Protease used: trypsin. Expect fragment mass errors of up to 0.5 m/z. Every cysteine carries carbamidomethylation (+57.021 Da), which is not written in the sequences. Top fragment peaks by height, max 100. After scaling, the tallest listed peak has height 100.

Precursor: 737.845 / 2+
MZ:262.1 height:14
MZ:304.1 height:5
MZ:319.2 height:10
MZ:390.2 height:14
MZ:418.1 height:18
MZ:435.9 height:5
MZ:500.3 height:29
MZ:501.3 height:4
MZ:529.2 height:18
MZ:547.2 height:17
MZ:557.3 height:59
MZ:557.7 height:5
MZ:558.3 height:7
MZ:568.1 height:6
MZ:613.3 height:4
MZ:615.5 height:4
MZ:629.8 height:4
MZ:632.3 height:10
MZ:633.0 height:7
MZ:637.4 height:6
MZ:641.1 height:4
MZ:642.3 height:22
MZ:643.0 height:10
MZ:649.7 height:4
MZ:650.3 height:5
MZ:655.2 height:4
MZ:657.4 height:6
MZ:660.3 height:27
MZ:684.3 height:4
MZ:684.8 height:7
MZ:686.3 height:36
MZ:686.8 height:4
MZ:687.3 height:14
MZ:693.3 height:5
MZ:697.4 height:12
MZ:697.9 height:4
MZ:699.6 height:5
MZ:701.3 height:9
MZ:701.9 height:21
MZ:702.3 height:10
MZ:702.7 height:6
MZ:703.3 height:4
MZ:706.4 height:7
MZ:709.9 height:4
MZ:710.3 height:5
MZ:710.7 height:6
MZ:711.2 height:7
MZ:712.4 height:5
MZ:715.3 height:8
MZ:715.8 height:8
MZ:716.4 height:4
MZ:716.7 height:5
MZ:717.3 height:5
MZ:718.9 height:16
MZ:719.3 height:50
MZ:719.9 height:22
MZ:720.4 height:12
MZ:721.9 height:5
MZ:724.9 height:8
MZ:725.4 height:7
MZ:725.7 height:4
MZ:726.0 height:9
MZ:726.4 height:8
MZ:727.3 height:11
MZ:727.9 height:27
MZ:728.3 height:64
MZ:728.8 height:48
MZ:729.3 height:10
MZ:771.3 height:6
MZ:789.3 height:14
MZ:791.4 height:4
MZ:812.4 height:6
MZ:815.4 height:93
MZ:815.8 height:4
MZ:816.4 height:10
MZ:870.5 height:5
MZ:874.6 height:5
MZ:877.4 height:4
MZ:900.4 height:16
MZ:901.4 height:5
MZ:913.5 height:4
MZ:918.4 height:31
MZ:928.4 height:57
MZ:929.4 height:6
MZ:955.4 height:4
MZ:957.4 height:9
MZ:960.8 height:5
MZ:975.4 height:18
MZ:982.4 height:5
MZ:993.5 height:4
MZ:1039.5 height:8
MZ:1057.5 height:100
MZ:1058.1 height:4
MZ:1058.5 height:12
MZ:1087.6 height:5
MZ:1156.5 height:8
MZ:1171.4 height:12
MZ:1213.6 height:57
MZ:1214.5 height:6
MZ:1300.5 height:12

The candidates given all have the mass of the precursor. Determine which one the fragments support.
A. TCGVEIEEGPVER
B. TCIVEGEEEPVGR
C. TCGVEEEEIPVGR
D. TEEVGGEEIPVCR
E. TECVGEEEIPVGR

Final answer: A, TCGVEIEEGPVER.

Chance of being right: 0.99
What each peak is:
262.1,b2
304.1,y2
319.2,b3
390.2,a4
418.1,b4
500.3,y4
501.3,y4 M+1
529.2,b5-18
547.2,b5
557.3,y5
632.3,a6
642.3,b6-18
660.3,b6
686.3,y6
728.8,p-18^2
771.3,b7-18
789.3,b7
815.4,y7
900.4,b8-18
901.4,b8-18 M+1
918.4,b8
928.4,y8
929.4,y8 M+1
957.4,b9-18
975.4,b9
1039.5,y9-18
1057.5,y9
1156.5,y10
1171.4,b11
1213.6,y11
1214.5,y11 M+1
1300.5,b12